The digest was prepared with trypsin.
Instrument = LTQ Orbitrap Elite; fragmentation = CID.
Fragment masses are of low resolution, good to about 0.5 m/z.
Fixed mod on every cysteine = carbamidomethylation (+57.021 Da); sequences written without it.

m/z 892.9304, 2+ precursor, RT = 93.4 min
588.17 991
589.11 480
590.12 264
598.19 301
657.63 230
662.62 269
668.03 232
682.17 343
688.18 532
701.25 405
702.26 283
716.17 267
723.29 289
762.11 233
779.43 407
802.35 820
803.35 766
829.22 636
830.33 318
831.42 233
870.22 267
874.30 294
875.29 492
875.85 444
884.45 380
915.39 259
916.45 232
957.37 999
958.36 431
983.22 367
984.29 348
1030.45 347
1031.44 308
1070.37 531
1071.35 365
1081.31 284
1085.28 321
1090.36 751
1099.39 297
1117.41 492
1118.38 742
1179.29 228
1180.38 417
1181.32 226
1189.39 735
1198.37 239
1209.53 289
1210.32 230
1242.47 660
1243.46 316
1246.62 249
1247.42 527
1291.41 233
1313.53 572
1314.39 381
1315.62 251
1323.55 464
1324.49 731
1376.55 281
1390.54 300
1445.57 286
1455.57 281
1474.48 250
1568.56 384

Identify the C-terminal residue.
Lysine, symbol K.

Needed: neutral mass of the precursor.
From (m/z − 1.00728) × 2 we get 1783.846 Da.

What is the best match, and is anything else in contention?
{"FDFEESDLTLGEAIAK": "almost certain"}

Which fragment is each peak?
y6 588.17
y6+i 589.11
b5 668.03
y13^2 688.18
y7 701.25
y14^2 762.11
y8 802.35
b7 870.22
y9 915.39
b8 983.22
y10 1030.45
y11-18 1099.39
y11 1117.41
b10-18 1179.29
y12 1246.62